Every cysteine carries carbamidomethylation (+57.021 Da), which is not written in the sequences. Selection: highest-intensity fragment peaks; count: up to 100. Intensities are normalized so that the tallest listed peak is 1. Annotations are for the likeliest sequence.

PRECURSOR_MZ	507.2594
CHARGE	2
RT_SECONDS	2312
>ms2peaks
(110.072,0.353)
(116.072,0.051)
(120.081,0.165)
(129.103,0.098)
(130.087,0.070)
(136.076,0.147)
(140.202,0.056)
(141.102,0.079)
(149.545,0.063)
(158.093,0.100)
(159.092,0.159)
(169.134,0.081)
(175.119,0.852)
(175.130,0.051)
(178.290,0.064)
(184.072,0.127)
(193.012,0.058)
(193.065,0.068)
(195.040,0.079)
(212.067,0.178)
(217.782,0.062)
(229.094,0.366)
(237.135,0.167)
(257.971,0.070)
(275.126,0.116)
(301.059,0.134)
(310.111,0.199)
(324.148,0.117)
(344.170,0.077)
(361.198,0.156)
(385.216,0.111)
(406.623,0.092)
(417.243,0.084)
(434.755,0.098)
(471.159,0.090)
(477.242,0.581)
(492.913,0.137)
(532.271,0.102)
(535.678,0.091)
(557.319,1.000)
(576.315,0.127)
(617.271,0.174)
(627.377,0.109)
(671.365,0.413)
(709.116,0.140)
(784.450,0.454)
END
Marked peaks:
mz,ion
175.119,y1 +R
361.198,y2 +W
557.319,y4 +PV
671.365,y5 +N
784.450,y6 +L
229.094,b2 +NN
158.093,y1-NH3
344.170,y2-NH3
212.067,b2-NH3
159.092,imm. W
ID: NNLNPVWR picked at isotope +1
Chance of being right: 0.65
Alternative assignments: NN(deam)LNPVWR - 0.15; N(deam)NLNPVWR - 0.05
From protein: Copine-3 (CPNE3, O75131)
Residues: 185-192
Taxon: Homo sapiens
Neutral mass: 1012.504 Da (M+1 peak)

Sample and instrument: This one is from Homo sapiens. The digesting enzyme was trypsin. Method used for fragmentation: HCD.